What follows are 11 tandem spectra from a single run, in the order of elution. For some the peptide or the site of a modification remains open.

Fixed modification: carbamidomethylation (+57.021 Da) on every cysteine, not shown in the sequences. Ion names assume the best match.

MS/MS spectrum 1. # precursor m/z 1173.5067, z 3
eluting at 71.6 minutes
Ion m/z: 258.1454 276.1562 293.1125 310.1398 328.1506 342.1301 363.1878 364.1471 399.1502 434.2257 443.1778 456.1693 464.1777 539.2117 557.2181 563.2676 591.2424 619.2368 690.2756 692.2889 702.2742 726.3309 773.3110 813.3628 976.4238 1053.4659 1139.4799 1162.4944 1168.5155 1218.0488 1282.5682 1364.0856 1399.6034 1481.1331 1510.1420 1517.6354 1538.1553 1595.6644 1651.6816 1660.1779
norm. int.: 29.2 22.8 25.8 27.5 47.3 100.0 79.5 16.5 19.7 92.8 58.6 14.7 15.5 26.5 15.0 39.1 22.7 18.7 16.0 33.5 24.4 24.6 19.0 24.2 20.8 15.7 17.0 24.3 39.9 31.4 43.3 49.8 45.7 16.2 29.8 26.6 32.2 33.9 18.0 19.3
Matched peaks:
- 276.16: y_2
- 363.19: y_3
- 434.23: y_4
- 563.27: y_5
- 726.33: y_6
- 813.36: y_7
- 976.42: y_8
- 1162.49: y_10
- 1517.64: y_13
- 1053.47: y_18++
- 1168.52: y_20++
- 1218.05: y_21++
- 1282.57: y_22++
- 1364.09: y_23++
- 1399.60: y_24++
- 1481.13: y_25++
- 1538.16: y_27++
- 1595.66: y_28++
- 1660.18: y_29++
- 1139.48: y_30+++
- 328.15: b_3
- 443.18: b_4
- 557.22: b_6
- 258.15: y_2-H2O
- 1651.68: y_29-NH3++
- 310.14: b_3-H2O
- 539.21: b_6-H2O
- 702.27: b_7-H2O
- 773.31: b_8-H2O
- 293.11: internal-YE
- 342.13: internal-PED
- 399.15: internal-PEDG
- 456.17: internal-PEDGG
- 619.24: internal-PEDGGY
Likeliest peptide: TPEDGGYAYEVTEETTRTPEEGEYSYEASEK as its M+1 isotope (confidence 0.99)

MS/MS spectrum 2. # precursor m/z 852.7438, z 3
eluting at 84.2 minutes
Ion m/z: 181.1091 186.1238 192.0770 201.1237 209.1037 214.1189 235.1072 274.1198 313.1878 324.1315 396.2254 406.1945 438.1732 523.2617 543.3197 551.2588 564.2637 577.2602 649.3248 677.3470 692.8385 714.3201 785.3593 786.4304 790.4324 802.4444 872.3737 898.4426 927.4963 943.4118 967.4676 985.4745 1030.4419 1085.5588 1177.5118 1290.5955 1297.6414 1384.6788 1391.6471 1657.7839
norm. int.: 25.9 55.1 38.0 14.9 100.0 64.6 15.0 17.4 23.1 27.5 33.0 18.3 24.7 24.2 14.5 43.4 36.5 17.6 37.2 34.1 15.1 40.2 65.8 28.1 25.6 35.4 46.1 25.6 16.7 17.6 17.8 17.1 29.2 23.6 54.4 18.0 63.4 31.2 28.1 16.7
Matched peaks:
- 406.19: y_4
- 564.26: y_6
- 677.35: y_7
- 790.43: y_8
- 927.50: y_9
- 1085.56: y_11
- 1297.64: y_13
- 649.32: y_13++
- 1384.68: y_14
- 692.84: y_14++
- 1657.78: y_16
- 209.10: b_2
- 324.13: b_3
- 438.17: b_5
- 551.26: b_6
- 714.32: b_7
- 785.36: b_8
- 898.44: b_9
- 985.47: b_10
- 274.12: y_6-NH3++
- 967.47: b_10-H2O
- 181.11: a_2
- 523.26: a_6
- 201.12: internal-IS
- 235.11: internal-YA
Likeliest peptide: AHDGGIYAISWSPDGTHLLSASGDK as its M+1 isotope (confidence 0.99)

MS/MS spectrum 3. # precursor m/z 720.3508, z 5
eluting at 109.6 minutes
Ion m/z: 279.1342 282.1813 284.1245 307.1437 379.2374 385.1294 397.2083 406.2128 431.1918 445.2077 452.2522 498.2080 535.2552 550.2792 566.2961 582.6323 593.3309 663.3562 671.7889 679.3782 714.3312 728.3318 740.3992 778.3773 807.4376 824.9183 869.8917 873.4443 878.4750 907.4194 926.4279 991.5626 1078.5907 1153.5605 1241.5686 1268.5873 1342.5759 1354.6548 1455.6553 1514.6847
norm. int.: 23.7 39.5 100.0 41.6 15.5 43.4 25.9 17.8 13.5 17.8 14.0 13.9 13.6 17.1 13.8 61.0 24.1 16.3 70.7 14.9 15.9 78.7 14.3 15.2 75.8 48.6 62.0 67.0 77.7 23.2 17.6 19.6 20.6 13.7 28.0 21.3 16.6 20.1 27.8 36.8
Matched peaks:
- 307.14: y_2
- 406.21: y_3
- 535.26: y_4
- 663.36: y_5
- 778.38: y_6
- 907.42: y_7
- 1153.56: y_9
- 1268.59: y_10
- 824.92: y_14++
- 550.28: y_14+++
- 873.44: y_15++
- 582.63: y_15+++
- 385.13: b_3
- 1342.58: b_11
- 671.79: b_11++
- 1455.66: b_12
- 728.33: b_12++
- 869.89: b_15++
- 926.43: b_16++
- 445.21: y_7-H2O++
- 284.12: b_5-H2O++
- 282.18: internal-LPA
- 379.24: internal-PPLA
- 397.21: internal-LPAD
- 593.33: internal-PPLAVD
Likeliest peptide: SHCISEVERDELPADLPPLAVDFVEDKEVCK as its M+1 isotope (confidence 0.99)

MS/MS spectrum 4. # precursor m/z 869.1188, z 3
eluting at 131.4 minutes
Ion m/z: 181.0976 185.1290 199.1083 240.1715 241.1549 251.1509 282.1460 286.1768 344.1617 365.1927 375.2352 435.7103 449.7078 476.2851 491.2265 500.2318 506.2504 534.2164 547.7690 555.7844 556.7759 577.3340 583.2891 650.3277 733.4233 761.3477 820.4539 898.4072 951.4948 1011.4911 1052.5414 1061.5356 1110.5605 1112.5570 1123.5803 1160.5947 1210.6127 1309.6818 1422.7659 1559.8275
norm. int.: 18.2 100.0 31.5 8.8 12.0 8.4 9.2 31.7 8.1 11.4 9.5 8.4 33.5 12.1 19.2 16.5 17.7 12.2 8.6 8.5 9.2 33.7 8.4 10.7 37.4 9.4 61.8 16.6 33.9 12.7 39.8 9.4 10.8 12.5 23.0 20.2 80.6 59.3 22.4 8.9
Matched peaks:
- 375.24: y_3
- 476.29: y_4
- 577.33: y_5
- 733.42: y_7
- 820.45: y_8
- 951.49: y_9
- 1052.54: y_10
- 1210.61: y_23++
- 185.13: b_2
- 251.15: internal-HL
Likeliest peptide: LAAPSYGDLN(+0.98)HLVSLTMSGVTTSLR as its M+1 isotope (confidence 0.80); else LAAPSYGDLNHLVSLTMSGVTTSLR as its M+2 isotope (confidence 0.05)
The extra dalton could be deamidation or an isotope peak.

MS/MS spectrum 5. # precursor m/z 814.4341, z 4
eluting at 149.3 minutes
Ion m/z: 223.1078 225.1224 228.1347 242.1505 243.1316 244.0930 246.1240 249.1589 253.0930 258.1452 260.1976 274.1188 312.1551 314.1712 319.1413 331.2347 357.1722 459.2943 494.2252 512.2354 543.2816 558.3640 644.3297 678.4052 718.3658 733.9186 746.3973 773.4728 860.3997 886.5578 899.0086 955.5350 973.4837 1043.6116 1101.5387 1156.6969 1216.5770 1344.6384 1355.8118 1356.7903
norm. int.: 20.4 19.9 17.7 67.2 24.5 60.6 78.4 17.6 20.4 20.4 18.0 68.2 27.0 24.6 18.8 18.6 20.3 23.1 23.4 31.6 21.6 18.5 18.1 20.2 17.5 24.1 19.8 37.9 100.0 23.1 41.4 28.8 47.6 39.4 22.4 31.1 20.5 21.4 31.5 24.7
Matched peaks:
- 331.23: y_3
- 459.29: y_4
- 558.36: y_5
- 1043.61: y_9
- 1156.70: y_10
- 1355.81: y_12
- 678.41: y_12++
- 899.01: y_16++
- 955.54: y_17++
- 543.28: b_5
- 644.33: b_6
- 860.40: b_8
- 973.48: b_9
- 1101.54: b_10
- 1216.58: b_11
- 1344.64: b_12
- 733.92: y_13-NH3++
- 228.13: internal-VQ
- 242.15: internal-LQ
- 244.09: internal-QD
- 314.17: internal-IAE
Likeliest peptide: KLDGETTDLQDQIAELQAQIDELKVQLAK as its M+1 isotope (confidence 0.95)

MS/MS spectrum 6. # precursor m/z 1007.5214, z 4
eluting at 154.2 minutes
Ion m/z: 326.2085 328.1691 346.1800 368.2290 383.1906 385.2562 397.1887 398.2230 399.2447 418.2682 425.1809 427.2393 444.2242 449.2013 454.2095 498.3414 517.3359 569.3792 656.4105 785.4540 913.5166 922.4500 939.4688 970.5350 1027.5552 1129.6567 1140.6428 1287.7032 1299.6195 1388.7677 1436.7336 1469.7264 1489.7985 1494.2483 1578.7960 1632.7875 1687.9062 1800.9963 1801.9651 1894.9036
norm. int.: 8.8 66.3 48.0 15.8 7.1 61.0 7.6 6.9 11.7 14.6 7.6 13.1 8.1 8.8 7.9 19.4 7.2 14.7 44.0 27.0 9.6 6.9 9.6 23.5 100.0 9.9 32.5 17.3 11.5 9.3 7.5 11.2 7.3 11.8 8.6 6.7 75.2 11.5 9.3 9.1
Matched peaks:
- 385.26: y_3
- 498.34: y_4
- 569.38: y_5
- 656.41: y_6
- 785.45: y_7
- 913.52: y_8
- 970.54: y_9
- 1027.56: y_10
- 1140.64: y_11
- 1287.70: y_12
- 1388.77: y_13
- 1489.80: y_14
- 1687.91: y_16
- 1801.00: y_17
- 346.18: b_3
- 368.23: y_3-NH3
- 328.17: b_3-H2O
- 427.24: b_4-H2O
- 398.22: internal-FHL
- 425.18: internal-GGFY
- 449.20: internal-YGLD
Likeliest peptide: MLTVGGFYGLDESDLDKVFHLPTTTFIGGQESALPLR as its M+2 isotope (confidence 0.90)

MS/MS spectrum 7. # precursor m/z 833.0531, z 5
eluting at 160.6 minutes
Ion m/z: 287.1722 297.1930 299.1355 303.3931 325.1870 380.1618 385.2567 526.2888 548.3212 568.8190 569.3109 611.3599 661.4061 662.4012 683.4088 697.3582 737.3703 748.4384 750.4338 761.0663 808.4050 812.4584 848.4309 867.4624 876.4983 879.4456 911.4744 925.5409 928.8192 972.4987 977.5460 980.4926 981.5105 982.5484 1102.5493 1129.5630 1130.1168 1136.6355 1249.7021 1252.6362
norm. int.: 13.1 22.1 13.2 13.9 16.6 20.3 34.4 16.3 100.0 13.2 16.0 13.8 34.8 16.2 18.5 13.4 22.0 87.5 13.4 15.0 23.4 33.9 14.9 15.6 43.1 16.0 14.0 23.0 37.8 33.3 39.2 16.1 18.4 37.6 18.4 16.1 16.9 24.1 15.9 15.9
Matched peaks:
- 385.26: y_3
- 548.32: y_4
- 661.41: y_5
- 748.44: y_6
- 876.50: y_7
- 977.55: y_8
- 1130.12: y_20++
- 287.17: b_3
- 683.41: b_7
- 812.46: b_8
- 925.54: b_9
- 1136.64: b_12
- 568.82: b_12++
- 1252.64: y_22-NH3++
- 325.19: internal-LGPG
- 526.29: internal-PLSVE
Likeliest peptide: TGKPLSVELGPGIM(+15.99)GAIFDGIQRPLSDISSQTQSIYIPR as its M+3 isotope (confidence 0.85)

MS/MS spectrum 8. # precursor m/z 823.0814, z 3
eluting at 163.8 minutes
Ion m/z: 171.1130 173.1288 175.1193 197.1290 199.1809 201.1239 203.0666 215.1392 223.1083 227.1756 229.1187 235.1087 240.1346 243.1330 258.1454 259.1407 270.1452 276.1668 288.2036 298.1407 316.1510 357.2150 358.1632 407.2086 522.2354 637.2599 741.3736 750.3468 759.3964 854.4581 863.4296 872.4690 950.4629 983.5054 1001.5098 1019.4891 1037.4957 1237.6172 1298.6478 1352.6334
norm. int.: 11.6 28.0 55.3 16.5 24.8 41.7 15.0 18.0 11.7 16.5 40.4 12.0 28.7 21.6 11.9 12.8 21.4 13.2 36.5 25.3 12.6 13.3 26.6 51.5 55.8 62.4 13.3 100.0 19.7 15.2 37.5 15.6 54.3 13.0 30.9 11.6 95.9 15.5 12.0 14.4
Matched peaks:
- 175.12: y_1
- 276.17: y_2
- 407.21: y_3
- 522.24: y_4
- 637.26: y_5
- 750.35: y_6
- 863.43: y_7
- 950.46: y_8
- 1037.50: y_9
- 1237.62: y_11
- 1352.63: y_12
- 258.15: b_2
- 357.22: b_3
- 759.40: b_7
- 872.47: b_8
- 1001.51: b_9
- 259.14: y_2-NH3
- 1019.49: y_9-H2O
- 240.13: b_2-H2O
- 741.37: b_7-H2O
- 854.46: b_8-H2O
- 983.51: b_9-H2O
- 1298.65: b_12-H2O
- 173.13: internal-SI-CO
- 199.18: internal-LL-CO
- 201.12: internal-SI
- 203.07: internal-DS
- 215.14: internal-LE-CO
- 227.18: internal-LL
- 229.12: internal-ID
- 243.13: internal-LE
- 298.14: internal-SID-H2O
- 316.15: internal-SID
- 358.16: internal-DLE
Likeliest peptide: EKVSSIDLEIDSLSSLLDDMTR as its M+1 isotope (confidence 0.99)

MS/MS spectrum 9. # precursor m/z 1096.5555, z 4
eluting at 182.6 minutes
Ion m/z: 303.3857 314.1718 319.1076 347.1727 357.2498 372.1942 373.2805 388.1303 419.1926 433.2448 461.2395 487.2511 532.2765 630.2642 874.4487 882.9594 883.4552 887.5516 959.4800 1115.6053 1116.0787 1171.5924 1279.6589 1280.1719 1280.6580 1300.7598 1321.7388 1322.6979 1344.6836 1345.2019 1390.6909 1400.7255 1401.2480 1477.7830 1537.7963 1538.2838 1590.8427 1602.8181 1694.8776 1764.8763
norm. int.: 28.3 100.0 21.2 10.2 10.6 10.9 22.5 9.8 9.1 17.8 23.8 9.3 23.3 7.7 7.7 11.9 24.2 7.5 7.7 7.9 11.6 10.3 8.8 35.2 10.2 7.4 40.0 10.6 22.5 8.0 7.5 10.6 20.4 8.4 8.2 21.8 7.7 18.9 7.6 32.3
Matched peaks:
- 373.28: y_3
- 887.55: y_8
- 1116.08: y_20++
- 1280.17: y_23++
- 1344.68: y_24++
- 1401.25: y_25++
- 1537.80: y_27++
- 314.17: b_3
- 461.24: b_4
- 532.28: b_5
- 1171.59: y_21-NH3++
- 433.24: a_4
- 319.11: internal-CSA
- 347.17: internal-FAQ
Likeliest peptide: AELFAQSCSALESWLESLQAQ(+0.98)LHSDDYGKDLTSVNILLK as its M+2 isotope (confidence 0.45); else AELFAQSCSALESWLESLQAQLHSDDYGKDLTSVN(+0.98)ILLK as its M+2 isotope (confidence 0.30); else AELFAQSCSALESWLESLQ(+0.98)AQLHSDDYGKDLTSVNILLK as its M+2 isotope (confidence 0.10)

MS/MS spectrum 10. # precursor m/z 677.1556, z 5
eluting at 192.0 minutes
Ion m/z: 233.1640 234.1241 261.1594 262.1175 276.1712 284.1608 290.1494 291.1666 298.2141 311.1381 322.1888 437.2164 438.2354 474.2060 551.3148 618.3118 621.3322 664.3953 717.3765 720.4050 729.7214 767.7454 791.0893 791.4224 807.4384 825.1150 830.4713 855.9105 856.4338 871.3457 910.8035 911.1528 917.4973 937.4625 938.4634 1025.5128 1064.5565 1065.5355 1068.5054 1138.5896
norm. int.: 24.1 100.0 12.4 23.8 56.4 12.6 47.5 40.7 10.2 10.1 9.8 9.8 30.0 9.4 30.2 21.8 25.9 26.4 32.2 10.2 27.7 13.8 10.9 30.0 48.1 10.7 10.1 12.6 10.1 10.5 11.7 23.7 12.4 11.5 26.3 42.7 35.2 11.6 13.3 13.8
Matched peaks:
- 291.17: y_3
- 438.24: y_4
- 551.31: y_5
- 664.40: y_6
- 262.12: b_2
- 234.12: a_2
Likeliest peptide: NFGSYVTHETKHFIYFYLGQVAILLFKSG as its M+2 isotope (confidence 0.40); else NFGSYVTHETKHFIYFYLGQ(+0.98)VAILLFKSG as its M+1 isotope (confidence 0.10); else N(+0.98)FGSYVTHETKHFIYFYLGQVAILLFKSG as its M+1 isotope (confidence 0.10)
The extra dalton could be deamidation or an isotope peak.

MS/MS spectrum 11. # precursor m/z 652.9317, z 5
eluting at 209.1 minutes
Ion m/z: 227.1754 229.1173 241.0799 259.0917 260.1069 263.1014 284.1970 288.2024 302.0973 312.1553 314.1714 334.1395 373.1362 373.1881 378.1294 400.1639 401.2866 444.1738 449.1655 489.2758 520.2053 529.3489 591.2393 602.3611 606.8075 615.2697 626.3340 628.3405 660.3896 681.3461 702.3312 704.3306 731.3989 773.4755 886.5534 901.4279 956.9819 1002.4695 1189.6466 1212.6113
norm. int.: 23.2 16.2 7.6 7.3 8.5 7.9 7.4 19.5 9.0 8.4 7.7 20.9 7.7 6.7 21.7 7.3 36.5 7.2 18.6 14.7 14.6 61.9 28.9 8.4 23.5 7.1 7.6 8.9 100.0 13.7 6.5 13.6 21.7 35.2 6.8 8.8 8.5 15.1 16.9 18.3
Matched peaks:
- 288.20: y_2
- 401.29: y_3
- 529.35: y_4
- 660.39: y_5
- 773.48: y_6
- 886.55: y_7
- 1189.65: y_10
- 956.98: y_16++
- 520.21: b_5
- 591.24: b_6
- 704.33: b_7
- 227.18: internal-LI
- 229.12: internal-LD
- 241.08: internal-EE-H2O
- 259.09: internal-EE
- 260.11: internal-MQ
- 263.10: internal-FD
- 302.10: internal-DDA
- 314.17: internal-IAE
- 334.14: internal-AFD
- 373.19: internal-IMQ
- 378.13: internal-FDD
- 449.17: internal-AFDD
Likeliest peptide: AAFDDAIAELDTLSEESYKDSTLIMQLLR as its M+2 isotope (confidence 0.90)

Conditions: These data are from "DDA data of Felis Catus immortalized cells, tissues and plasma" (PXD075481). The sample was taken from Felis catus. Cleaved with trypsin. The spectra come from Q Exactive HF, and fragmentation was by HCD.